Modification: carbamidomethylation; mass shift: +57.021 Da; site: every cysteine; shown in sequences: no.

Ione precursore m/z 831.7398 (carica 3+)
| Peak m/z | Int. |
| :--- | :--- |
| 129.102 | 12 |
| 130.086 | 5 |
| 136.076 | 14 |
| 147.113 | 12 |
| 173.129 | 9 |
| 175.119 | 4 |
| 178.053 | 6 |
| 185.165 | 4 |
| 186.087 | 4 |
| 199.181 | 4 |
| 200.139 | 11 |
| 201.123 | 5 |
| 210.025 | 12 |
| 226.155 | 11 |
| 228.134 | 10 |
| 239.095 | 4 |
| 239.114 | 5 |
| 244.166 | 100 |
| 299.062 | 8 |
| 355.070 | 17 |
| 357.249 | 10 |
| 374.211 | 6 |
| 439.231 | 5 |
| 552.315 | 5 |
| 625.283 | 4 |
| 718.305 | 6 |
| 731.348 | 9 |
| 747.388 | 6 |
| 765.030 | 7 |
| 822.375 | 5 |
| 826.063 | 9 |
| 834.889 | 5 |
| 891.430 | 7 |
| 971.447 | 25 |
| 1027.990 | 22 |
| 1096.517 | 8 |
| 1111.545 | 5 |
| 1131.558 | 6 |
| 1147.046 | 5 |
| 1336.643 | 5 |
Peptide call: not identified
Observed mass: 2492.198 Da

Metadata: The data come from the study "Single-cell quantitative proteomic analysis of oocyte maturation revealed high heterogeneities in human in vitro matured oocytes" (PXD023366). The sample originates from Homo sapiens. For digestion, trypsin was used. How were the spectra acquired? On Q Exactive HF, using HCD.